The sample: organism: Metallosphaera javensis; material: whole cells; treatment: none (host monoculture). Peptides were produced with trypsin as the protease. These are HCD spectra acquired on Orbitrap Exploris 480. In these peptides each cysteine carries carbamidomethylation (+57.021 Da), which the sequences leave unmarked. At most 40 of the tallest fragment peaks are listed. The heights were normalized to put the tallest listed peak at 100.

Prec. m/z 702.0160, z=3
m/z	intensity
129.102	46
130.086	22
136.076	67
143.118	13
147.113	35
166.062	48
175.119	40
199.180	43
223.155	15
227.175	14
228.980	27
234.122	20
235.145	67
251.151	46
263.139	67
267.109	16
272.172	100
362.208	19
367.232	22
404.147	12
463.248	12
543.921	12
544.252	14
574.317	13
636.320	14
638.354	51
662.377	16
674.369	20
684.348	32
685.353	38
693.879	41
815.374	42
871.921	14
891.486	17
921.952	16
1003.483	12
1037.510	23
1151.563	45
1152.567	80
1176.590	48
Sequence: VYVIHEW(ox)DDTQKDQALK, 30% / VYVIH(ox)EWDDTQKDQALK, 5%
Positional isomers that this scan does not fully resolve.
Measured neutral mass: 2103.026 Da
Fragment ions for the leading candidate: 129.102 [y(1)-H2O], 130.086 [y(1)-NH3], 136.076 [immonium Y], 147.113 [y(1)], 235.145 [a(2)], 263.139 [b(2)], 362.208 [b(3)], 574.317 [y(5)], 815.374 [y(13)++], 871.921 [y(14)++]